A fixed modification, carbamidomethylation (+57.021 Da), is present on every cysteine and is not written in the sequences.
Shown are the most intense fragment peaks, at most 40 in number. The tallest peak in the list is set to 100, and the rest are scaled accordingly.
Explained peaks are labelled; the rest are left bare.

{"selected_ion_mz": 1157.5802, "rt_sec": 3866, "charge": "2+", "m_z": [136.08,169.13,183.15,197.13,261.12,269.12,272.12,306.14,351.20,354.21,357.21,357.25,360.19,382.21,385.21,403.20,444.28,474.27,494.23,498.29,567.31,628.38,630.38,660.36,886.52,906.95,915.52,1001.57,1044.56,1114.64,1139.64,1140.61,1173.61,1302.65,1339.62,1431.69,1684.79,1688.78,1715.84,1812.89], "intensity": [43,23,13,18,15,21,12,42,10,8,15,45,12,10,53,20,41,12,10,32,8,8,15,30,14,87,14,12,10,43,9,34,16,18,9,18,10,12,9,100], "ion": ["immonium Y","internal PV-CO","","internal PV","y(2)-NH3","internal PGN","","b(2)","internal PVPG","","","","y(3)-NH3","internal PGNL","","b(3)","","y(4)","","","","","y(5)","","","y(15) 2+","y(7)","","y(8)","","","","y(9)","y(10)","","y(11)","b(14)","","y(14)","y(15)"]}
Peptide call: [Carbamyl]-VYPVPGNLEEEEWVRPVMK 0.99
Modifications: carbamylation on the N-terminus
Elemental formula: C105H160N26O31S
Theoretical neutral mass: 2313.1464 Da
Error: -0.2 ppm
Cleavages seen: 11 of 18
Order taken from the database: V1-Y2, G6-L8, W13-V14, P16-K19

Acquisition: Sample: Homo sapiens. Which fragmentation method? HCD.